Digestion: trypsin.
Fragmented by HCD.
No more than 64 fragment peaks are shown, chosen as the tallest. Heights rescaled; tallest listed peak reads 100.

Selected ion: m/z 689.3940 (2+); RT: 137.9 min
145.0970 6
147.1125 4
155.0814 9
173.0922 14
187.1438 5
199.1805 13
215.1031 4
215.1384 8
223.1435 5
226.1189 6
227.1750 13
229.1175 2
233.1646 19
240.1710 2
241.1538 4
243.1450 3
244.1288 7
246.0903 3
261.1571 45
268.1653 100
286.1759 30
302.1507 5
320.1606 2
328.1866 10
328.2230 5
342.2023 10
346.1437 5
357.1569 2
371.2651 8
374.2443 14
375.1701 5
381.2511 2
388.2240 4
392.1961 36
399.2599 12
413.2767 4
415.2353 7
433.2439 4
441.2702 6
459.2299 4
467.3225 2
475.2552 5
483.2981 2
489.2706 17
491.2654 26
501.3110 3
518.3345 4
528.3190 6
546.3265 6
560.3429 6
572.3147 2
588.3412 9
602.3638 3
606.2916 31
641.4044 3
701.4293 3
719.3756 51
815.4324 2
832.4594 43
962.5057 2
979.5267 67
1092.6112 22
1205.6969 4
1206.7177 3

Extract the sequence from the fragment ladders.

Precursor: m/z 689.3940; charge: 2+; neutral mass: 1376.773 Da.

y-ion ladder, read starting at the C-terminus, from H2O plus a proton (19.018):
y1 147.1125: +128.0947 = K
y2 261.1571: +114.0446 = N
y3 392.1961: +131.0390 = M
y4 491.2654: +99.0693 = V
y5 606.2916: +115.0262 = D
y6 719.3756: +113.0840 = L/I
y7 832.4594: +113.0838 = L/I
y8 979.5267: +147.0673 = F
y9 1092.6112: +113.0845 = L/I
y10 1205.6969: +113.0857 = L/I
Final y -> MH+: 172.08 = tentatively A + T, order unknown

The b ladder begins at 1.007 (a proton) and is read from the N-terminus:
b2 173.0922: +172.0849 = tentatively A + T, order unknown
b3 286.1759: +113.0837 = L/I
b4 399.2599: +113.0840 = L/I
b5 546.3265: +147.0666 = F

So far the sequence reads (172.0849 Da)LLFLLDVMNK, with masses in place of the unread parts. Leu and Ile weigh the same, so both are written L.

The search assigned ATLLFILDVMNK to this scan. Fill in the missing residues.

AT weighs 172.085, for the gap of 172.0849.
The whole peptide comes to 1376.774 Da, against 1376.773 measured.

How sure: confident, 99%
Peak assignments:
  145.10 a2
  147.11 y1
  155.08 b2-H2O
  173.09 b2
  187.14 int TL-CO
  199.18 int LL-CO
  215.10 int DV
  215.14 int TL
  227.18 int LL
  229.12 int LD
  243.15 y2-H2O
  244.13 y2-NH3
  246.09 int MN
  261.16 y2
  268.17 b3-H2O
  286.18 b3
  328.19 int LDV
  328.22 int TLL
  342.20 int ILD
  346.14 int DVM
  371.27 a4
  374.24 int LLF
  375.17 y3-NH3
  381.25 b4-H2O
  392.20 y3
  399.26 b4
  441.27 int ILDV
  459.23 int LDVM
  489.27 int FILD
  491.27 y4
  518.33 a5
  528.32 b5-H2O
  546.33 b5
  606.29 y5
  641.40 b6-H2O
  719.38 y6
  815.43 y7-NH3
  832.46 y7
  962.51 y8-NH3
  979.53 y8
  1092.61 y9
  1205.70 y10